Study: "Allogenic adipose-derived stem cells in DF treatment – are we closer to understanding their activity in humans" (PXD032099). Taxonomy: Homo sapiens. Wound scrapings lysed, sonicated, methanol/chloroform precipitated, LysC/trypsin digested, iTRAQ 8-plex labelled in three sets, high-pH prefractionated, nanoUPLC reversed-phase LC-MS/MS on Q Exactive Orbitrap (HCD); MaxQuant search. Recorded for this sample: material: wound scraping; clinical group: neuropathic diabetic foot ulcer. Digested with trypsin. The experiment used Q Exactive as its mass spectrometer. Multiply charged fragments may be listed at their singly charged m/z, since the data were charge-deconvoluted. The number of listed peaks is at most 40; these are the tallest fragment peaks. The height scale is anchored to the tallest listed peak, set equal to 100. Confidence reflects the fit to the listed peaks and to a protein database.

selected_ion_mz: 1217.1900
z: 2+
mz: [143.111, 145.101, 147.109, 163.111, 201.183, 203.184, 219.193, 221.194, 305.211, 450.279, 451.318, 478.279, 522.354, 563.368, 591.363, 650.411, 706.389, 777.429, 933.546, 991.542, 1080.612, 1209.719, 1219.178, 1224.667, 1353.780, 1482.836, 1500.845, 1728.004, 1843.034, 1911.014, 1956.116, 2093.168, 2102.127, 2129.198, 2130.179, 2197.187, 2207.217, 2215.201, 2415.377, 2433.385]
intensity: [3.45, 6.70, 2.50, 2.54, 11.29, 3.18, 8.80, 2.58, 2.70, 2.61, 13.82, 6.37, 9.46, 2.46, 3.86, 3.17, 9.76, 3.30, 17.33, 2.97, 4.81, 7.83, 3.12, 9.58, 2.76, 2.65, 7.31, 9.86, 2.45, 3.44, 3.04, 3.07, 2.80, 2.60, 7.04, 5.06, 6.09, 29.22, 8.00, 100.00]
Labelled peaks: whole tag = 305.21 | a5 = 450.28 | y1 = 451.32 | b5 = 478.28 | y2 = 522.35 | a6 = 563.37 | b6 = 591.36 | y3 = 650.41 | b7 = 706.39 | b8 = 777.43 | y5 = 933.55 | y6 = 1080.61 | b9 = 1209.72 | y8 = 1224.67 | b11 = 1353.78 | b12-H2O = 1482.84 | b12 = 1500.85 | y10 = 1728.00 | y11 = 1843.03 | y12 = 1956.12 | y13 = 2093.17 | y15 = 2207.22 | p = 2433.39
Peptide call: ILGGHLDAK[iTRAQ8plex]GSFPWQAK[iTRAQ8plex]
Conf.: very high
Modified residues: an iTRAQ 8-plex tag on K9 and an iTRAQ 8-plex tag on K17; Monoisotopic mass: 2432.3790 Da; Precursor error: -5.6 ppm; Cleavages seen: 12 of 16; Precursor neutral mass: 2432.365 Da